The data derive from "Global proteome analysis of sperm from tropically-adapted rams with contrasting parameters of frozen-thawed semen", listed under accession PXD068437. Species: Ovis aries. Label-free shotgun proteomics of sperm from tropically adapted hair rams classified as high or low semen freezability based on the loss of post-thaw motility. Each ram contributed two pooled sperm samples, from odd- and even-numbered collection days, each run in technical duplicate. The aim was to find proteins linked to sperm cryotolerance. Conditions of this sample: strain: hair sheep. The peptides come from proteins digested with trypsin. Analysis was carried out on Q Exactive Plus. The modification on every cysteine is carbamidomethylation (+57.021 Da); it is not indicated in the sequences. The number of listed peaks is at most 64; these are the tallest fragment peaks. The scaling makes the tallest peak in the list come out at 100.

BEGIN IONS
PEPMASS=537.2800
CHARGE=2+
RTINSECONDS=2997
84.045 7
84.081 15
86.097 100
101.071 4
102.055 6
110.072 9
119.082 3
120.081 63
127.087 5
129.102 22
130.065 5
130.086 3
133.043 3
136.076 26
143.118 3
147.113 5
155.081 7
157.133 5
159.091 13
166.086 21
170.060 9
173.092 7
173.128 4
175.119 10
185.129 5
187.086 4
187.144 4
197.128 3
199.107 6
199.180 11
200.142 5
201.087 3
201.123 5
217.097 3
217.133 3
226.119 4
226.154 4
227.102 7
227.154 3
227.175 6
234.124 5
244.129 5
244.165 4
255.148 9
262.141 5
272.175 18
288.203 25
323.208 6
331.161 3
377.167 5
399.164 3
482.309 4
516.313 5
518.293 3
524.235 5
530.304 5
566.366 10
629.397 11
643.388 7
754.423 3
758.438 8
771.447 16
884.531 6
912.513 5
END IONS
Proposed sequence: not identified